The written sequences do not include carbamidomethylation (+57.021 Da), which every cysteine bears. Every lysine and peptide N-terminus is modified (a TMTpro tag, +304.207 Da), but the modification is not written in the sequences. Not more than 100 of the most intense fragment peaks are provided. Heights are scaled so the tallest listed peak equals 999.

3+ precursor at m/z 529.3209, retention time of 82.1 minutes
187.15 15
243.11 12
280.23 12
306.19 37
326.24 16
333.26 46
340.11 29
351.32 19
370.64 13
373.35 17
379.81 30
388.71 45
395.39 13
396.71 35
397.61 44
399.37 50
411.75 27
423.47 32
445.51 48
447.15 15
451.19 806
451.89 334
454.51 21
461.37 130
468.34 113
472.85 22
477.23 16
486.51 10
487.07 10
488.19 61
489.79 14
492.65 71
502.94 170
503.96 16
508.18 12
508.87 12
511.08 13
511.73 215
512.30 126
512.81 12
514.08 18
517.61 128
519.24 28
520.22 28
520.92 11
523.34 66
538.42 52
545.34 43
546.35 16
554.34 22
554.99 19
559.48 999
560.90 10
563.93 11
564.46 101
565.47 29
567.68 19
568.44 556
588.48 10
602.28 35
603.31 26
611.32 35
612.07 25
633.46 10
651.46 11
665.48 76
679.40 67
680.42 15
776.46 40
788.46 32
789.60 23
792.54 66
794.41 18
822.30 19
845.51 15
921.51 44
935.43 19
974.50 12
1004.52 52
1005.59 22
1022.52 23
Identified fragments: 451.19 [y1 +K], 564.46 [y2 +I], 665.48 [y3 +T], 333.26 [y3^2], 454.51 [y5^2 +IE], 679.40 [b3 +TIC], 792.54 [b4 +I], 921.51 [b5 +E], 461.37 [b5^2], 1022.52 [b6 +T], 511.73 [b6^2], 568.44 [b7^2 +I], 776.46 [y4-H2O], 1004.52 [b6-H2O], 502.94 [b6-H2O^2], 559.48 [b7-H2O^2], 565.47 [y2 isotope], 680.42 [b3 isotope], 1005.59 [b6-H2O isotope]
Call: TICIETIK
P(correct): 99%
Mods: only the fixed ones | Elemental formula: C58[13C]14H126N12[15N]4O20S | Mass error: +0.2 ppm | Explained intensity: 62% | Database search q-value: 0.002 | Source protein: Fibrillin-1 (Fbn1, Q61554) | Location: 845-852 | Protein's organism: Mus musculus | Precursor neutral mass: 1584.941 Da

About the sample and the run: Organism: Mus musculus. Sample conditions: material: retina; mixed conditions: nine mouse strains at 4, 12 and 18 months, both sexes, plus pooled carrier channel. Proteolytic enzyme: trypsin. Note that the data were acquired on Orbitrap Eclipse with CID fragmentation. Fragment masses are of low resolution, good to about 0.5 m/z.